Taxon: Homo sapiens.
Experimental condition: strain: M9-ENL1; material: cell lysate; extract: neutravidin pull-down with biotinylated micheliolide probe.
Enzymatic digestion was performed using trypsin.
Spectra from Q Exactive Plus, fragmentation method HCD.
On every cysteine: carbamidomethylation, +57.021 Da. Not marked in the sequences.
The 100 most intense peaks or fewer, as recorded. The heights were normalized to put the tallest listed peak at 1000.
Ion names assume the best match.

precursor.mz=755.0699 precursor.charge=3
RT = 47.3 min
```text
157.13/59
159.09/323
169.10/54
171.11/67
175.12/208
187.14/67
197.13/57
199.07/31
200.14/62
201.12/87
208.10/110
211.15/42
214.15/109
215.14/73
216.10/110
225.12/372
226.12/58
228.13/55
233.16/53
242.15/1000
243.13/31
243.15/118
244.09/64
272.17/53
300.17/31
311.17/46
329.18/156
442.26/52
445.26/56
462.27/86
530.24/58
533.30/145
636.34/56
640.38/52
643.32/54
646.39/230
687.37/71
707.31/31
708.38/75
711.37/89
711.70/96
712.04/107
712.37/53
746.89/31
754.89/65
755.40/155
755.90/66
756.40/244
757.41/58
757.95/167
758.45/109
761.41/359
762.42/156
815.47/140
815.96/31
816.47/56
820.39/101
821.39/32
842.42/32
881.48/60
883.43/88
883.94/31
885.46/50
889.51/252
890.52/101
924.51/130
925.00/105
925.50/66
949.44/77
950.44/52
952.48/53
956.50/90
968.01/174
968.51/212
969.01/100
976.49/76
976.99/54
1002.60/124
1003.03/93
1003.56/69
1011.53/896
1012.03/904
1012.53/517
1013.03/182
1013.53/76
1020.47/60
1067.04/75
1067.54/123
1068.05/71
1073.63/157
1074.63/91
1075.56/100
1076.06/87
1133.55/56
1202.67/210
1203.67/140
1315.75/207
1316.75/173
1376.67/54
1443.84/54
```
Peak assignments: 175.12 [y1] | 200.14 [internal-AK] | 201.12 [internal-SL] | 214.15 [a2] | 215.14 [internal-LE-CO] | 216.10 [internal-QS] | 225.12 [b2-NH3] | 226.12 [b2-NH3 M+1] | 242.15 [b2] | 243.13 [internal-LE] | 243.15 [b2 M+1] | 311.17 [b3-H2O] | 329.18 [b3] | 442.26 [internal-AKLE] | 445.26 [y8++] | 462.27 [y4] | 533.30 [y5] | 646.39 [y6] | 757.95 [y14++] | 758.45 [y14++ M+1] | 761.41 [y7] | 762.42 [y7 M+1] | 815.47 [y15++] | 889.51 [y8] | 890.52 [y8 M+1] | 924.51 [y17++] | 968.01 [y18++] | 968.51 [y18++ M+1] | 969.01 [y18++ M+2] | 1002.60 [y9] | 1003.03 [y19-NH3++] | 1011.53 [y19++] | 1012.03 [y19++ M+1] | 1012.53 [y19++ M+2] | 1013.03 [y19++ M+3] | 1067.04 [y20-NH3++] | 1067.54 [y20-NH3++ M+1] | 1073.63 [y10] | 1074.63 [y10 M+1] | 1075.56 [y20++] | 1076.06 [y20++ M+1] | 1202.67 [y11] | 1203.67 [y11 M+1] | 1315.75 [y12] | 1316.75 [y12 M+1] | 1443.84 [y13]
Suggested sequence: IQSSSMDAKLEALKDLASLSR (99%)
Chemical formula: C95H167N27O34S
Calculated mass: 2262.1889 Da
Precursor mass error: -0.5 ppm
Bonds covered: 17 of 20
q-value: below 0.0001
Stretches of unproven order: S5-M6, S18-S20